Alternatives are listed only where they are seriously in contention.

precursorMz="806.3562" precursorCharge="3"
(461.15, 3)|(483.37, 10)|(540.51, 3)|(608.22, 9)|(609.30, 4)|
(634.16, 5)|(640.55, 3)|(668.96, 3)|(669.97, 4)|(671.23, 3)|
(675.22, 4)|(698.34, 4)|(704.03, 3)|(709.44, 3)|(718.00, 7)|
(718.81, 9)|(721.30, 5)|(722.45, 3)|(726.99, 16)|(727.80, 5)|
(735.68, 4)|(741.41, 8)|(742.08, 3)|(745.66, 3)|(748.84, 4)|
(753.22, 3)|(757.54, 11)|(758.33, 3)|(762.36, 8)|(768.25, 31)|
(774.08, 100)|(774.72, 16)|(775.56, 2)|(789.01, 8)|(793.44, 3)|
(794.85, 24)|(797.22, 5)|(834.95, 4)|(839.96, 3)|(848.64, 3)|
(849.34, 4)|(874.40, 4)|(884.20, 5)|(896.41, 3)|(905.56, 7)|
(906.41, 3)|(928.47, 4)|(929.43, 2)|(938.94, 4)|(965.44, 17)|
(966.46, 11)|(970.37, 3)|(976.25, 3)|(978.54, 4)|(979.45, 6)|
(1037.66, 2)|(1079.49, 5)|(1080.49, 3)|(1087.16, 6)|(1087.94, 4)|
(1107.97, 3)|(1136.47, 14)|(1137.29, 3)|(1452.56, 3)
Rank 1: T(ph)PTEEGTPTSEQNPFLFQEGK, probability 50%; or TPTEEGT(ph)PTSEQNPFLFQEGK, probability 25%; or TPT(ph)EEGTPTSEQNPFLFQEGK, probability 5%; or TPTEEGTPTS(ph)EQNPFLFQEGK, probability 5%
From protein: Ankyrin-2 (Ank2, Q8C8R3); Position in protein: 3044-3064
Peak identities (best match): 461.15: y4; 608.22: y5; 721.30: y6; 965.44: y8; 483.37: y8++; 1079.49: y9; 668.96: y11++; 1452.56: b13; 726.99: b13++; 1136.47: b20++; 698.34: b7-H3PO4; 1087.16: b20-H3PO4++; 768.25: a7; 774.08: p-H3PO4+++; 609.30: y5 iso1; 966.46: y8 iso1; 1080.49: y9 iso1

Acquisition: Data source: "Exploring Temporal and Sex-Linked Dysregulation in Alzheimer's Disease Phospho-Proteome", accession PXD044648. The biological material was derived from Mus musculus. Recorded for this sample: material: hippocampus; time: 9 months of age; extract: TiO2-enriched phosphopeptides. Digest: trypsin. The measurements used LTQ Orbitrap Elite as the mass spectrometer and CID for fragmentation. MS2 resolution: low (0.5 m/z tolerance).